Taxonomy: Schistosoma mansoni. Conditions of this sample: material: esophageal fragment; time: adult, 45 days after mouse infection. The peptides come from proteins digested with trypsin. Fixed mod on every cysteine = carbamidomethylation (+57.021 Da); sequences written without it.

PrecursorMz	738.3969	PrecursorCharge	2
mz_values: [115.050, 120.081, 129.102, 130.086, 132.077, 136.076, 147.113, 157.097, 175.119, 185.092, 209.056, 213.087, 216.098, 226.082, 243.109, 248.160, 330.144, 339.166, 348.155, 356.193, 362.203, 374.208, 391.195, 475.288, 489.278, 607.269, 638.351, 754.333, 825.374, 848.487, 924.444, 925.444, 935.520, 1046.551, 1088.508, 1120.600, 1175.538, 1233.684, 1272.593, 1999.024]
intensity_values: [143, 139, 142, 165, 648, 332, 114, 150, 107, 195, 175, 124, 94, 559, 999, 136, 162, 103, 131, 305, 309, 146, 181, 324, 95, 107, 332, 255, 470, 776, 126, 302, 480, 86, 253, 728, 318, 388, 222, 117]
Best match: NQLGQSPLYLNTK (99%)
Modified residues: none | Theoretical neutral mass: 1474.7780 Da | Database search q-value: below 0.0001 | Protein match: MFS domain-containing protein (A0A3Q0KP03) | Residues: 187-199 | Stretches of unproven order: N1-Q2, G4-Q5, P7-L8
Matched peaks:
147.113 y1
248.160 y2
362.203 y3
475.288 y4
638.351 y5
848.487 y7
935.520 y8
1120.600 y10
1233.684 y11
243.109 b2
356.193 b3
129.102 y1-H2O
130.086 y1-NH3
1046.551 y9-NH3
226.082 b2-NH3
339.166 b3-NH3
157.097 int. SP-CO
185.092 int. SP
216.098 int. QS
374.208 int. PLY
136.076 imm Y
Probably co-isolated: TTPSYVAFTDSER (2+, m/z 737.35): y1 175.119, y3 391.195, y5 607.269, y6 754.333, y7 825.374, y8 924.444